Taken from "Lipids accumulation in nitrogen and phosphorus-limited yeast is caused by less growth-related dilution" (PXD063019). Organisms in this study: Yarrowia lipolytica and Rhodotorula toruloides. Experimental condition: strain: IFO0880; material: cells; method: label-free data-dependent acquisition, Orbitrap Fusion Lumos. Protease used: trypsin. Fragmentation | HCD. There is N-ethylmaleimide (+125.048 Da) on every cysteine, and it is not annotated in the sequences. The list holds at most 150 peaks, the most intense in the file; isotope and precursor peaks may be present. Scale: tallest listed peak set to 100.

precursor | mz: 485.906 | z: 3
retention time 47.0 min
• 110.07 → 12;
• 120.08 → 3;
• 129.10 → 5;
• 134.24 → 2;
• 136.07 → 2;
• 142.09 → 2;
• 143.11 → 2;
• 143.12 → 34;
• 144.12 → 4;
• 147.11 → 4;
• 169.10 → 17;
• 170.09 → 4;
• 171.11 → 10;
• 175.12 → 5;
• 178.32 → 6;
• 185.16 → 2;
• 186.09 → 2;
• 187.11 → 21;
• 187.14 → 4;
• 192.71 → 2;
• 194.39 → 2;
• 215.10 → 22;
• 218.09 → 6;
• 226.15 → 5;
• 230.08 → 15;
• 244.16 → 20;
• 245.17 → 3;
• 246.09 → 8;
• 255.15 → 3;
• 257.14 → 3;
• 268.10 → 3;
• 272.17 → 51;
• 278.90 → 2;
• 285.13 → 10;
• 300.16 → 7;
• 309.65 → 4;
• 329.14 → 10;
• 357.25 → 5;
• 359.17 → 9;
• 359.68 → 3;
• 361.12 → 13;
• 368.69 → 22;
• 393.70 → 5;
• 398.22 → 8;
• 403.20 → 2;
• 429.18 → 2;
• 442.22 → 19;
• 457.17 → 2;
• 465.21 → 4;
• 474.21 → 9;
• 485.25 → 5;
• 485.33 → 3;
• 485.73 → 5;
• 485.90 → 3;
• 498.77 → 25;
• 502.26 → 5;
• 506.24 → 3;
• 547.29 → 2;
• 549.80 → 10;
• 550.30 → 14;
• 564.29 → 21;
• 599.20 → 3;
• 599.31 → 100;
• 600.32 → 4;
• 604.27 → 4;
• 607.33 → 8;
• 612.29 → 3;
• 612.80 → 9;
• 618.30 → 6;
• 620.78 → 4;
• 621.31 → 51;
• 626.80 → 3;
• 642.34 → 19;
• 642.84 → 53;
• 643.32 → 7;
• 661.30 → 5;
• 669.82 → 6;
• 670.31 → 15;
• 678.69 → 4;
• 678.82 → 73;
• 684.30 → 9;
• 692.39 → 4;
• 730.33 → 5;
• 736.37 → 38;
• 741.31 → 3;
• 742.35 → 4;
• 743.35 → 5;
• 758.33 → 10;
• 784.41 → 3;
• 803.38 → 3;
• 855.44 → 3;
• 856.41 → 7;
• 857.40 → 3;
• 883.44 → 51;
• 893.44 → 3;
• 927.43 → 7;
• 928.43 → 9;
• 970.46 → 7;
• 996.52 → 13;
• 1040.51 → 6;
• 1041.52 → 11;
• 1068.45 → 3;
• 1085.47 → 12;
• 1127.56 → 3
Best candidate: VDNMIFHPTEPR
Reliability: very high, 99%
Close rivals: none found
Modified residues: none
Elemental formula: C64H98N18O19S
Monoisotopic mass: 1454.6976 Da
Bonds covered: 10 of 11
Peak annotations: 599.31 = y5+, 678.82 = y11++, 272.17 = y2+, 621.31 = y10++, 883.44 = y7+, 736.37 = y6+, 498.77 = y8++, 215.10 = b2+, 368.69 = y6++, 564.29 = y9++, 187.11 = a2+, 442.22 = y7++, 670.31 = y11-NH3++, 230.08 = DN internal, 361.12 = DNM internal, 996.52 = y8+, 110.07 = immonium H, 285.13 = FH internal, 329.14 = b3+, 359.17 = NMI internal, 612.80 = y10-NH3++, 398.22 = IFH internal, 246.09 = NM internal, 300.16 = y5++, 669.82 = y11-H2O++, 218.09 = NM-CO internal, 175.12 = y1+, 502.26 = y4+, 465.21 = HPTE internal, 600.32 = y5+ isotope, 1127.56 = y9+, 857.40 = b7+, 255.15 = y2-NH3+, 120.08 = immonium F, 257.14 = FH-CO internal, 359.68 = y6-H2O++